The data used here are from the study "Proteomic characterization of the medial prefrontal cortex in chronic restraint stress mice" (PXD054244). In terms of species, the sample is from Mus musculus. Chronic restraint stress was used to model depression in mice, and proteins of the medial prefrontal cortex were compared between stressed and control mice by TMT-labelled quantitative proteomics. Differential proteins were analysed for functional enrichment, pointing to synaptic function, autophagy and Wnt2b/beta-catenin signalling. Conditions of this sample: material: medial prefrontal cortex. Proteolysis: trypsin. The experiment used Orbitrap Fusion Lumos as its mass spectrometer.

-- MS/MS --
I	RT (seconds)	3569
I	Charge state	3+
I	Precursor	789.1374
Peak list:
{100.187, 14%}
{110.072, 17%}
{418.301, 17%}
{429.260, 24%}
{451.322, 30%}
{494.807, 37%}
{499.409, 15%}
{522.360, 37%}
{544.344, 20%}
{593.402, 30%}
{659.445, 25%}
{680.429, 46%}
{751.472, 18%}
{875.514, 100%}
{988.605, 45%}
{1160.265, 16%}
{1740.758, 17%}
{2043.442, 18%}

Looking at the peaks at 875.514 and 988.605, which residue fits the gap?
Difference 113.091, in line with leucine or isoleucine (L/I) (residue mass 113.084).

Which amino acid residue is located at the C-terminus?
K (lysine).

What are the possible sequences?
  [+304.2071]-ILQTDIVEAVDIASAAK[+304.2071] [99%]

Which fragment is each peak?
418.30: b1 | 451.32: y1 | 522.36: y2 | 593.40: y3 | 659.45: b3 | 680.43: y4 | 751.47: y5 | 875.51: b5 | 988.61: b6

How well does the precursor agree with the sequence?
The error is +6.0 ppm, given a calculated m/z of 789.1327.

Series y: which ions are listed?
y1, y2, y3, y4 and y5.